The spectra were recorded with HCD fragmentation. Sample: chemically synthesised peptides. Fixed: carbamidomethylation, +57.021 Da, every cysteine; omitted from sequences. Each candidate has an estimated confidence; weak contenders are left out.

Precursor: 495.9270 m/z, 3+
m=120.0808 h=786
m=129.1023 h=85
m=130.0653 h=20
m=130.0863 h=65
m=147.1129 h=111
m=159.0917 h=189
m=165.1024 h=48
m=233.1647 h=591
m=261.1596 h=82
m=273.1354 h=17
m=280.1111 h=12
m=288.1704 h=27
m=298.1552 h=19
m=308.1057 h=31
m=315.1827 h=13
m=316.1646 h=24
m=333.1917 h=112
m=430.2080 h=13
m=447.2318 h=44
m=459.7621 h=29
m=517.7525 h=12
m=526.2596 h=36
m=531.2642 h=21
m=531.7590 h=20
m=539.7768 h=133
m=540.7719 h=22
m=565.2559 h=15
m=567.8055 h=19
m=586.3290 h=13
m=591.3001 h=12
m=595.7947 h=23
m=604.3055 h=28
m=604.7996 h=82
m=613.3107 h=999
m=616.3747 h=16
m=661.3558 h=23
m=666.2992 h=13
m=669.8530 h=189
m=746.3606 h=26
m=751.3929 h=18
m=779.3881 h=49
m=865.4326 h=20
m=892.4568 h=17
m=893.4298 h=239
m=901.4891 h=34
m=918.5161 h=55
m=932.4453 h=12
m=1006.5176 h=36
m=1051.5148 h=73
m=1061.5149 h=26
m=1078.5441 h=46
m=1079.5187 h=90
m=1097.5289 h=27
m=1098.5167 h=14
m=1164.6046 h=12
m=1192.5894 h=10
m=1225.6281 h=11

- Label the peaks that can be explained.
  147.11: y1; 333.19: y2; 447.23: y3; 918.52: y7; 459.76: y7++; 1078.54: y8; 539.78: y8++; 613.31: y9++; 669.85: y10++; 261.16: b2; 129.10: y1-H2O; 130.09: y1-NH3; 315.18: y2-H2O; 316.16: y2-NH3; 430.21: y3-NH3; 901.49: y7-NH3; 1061.51: y8-NH3; 531.26: y8-NH3++; 604.31: y9-H2O++; 604.80: y9-NH3++; 233.16: a2; 280.11: internal-FC-CO; 308.11: internal-FC; 565.26: internal-FCTR; 120.08: immonium F; 159.09: immonium W

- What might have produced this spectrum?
  FIFCTRTLNWK
P(correct): 99%

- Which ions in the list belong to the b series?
  b2.

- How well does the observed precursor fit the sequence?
  The calculated value is m/z 495.9272, and the resulting error is -0.5 ppm.